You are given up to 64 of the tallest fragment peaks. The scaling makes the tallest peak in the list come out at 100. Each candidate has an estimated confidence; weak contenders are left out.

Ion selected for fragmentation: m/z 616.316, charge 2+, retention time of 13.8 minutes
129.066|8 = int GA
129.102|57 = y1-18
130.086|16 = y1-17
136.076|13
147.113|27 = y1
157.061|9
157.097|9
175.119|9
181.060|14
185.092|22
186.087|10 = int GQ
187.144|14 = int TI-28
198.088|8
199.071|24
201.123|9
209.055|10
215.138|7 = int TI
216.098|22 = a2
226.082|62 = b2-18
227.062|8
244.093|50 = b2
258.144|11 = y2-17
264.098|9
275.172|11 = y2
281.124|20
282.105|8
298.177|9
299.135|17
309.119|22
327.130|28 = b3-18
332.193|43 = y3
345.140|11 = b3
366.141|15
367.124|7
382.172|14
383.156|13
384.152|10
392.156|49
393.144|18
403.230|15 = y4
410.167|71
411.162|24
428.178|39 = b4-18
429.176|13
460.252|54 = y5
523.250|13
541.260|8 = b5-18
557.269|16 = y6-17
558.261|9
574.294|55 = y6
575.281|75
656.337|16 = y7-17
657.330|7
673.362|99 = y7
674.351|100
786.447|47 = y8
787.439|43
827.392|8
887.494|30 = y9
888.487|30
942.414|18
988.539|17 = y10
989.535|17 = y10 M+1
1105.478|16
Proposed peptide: ENTTIVNGAGQK
Certainty: 99%
Could also be: none
Formula: C50H86N16O20 | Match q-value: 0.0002

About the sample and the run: The peptides come from proteins digested with trypsin. Acquisition: HCD on Q Exactive HF.